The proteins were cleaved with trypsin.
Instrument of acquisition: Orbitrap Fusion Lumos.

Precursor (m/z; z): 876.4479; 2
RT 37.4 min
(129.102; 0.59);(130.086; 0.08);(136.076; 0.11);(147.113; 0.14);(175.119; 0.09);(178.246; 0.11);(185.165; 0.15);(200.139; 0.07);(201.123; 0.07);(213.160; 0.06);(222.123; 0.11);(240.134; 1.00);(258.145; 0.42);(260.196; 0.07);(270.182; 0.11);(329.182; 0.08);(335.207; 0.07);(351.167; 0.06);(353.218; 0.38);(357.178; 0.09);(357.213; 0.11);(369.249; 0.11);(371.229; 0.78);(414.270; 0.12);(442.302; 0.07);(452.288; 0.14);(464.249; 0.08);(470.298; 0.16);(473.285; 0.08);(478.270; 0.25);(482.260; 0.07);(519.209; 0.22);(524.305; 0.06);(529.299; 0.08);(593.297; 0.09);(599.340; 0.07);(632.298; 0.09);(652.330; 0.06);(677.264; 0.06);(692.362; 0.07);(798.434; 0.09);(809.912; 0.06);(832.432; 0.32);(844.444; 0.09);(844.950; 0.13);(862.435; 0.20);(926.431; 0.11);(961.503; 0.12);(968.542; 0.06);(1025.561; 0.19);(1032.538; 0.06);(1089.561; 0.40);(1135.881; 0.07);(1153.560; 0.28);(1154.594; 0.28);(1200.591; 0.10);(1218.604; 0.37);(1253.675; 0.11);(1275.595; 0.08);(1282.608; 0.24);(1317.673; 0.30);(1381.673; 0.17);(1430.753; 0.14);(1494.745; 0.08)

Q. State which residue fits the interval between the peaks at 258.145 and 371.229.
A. Observed difference: 113.084. Matching residue: leucine or isoleucine (L/I). Residue mass: 113.084.

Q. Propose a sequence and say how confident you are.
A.
#1 EKIVEGAVSM(ox)VDM(ox)ALK - near certain, 99%

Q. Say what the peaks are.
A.
147.113 y1
260.196 y2
478.270 y4
593.297 y5
692.362 y6
926.431 y8
1153.560 y11
1282.608 y12
1381.673 y13
1494.745 y14
258.145 b2
371.229 b3
470.298 b4
599.340 b5
129.102 y1-H2O
130.086 y1-NH3
414.270 y4-CH4SO
529.299 y5-CH4SO
862.435 y8-CH4SO
961.503 y9-CH4SO
1032.538 y10-CH4SO
1089.561 y11-CH4SO
1218.604 y12-CH4SO
1317.673 y13-CH4SO
1430.753 y14-CH4SO
240.134 b2-H2O
353.218 b3-H2O
452.288 b4-H2O
442.302 a4
185.165 int. IV-CO
213.160 int. IV
357.178 int. VEGA

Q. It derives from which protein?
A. Band 7 protein (CLI71_06175, A0A2A6EFW7), residues 263 to 278; the same sequence is also encoded elsewhere (other genes: 9).

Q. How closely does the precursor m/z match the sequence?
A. The computed m/z is 876.4495; the error is therefore -1.9 ppm.

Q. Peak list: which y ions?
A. y1, y2, y4, y5, y6, y8, y11, y12, y13 and y14.

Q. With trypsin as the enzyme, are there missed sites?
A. 1, C-terminal to K2.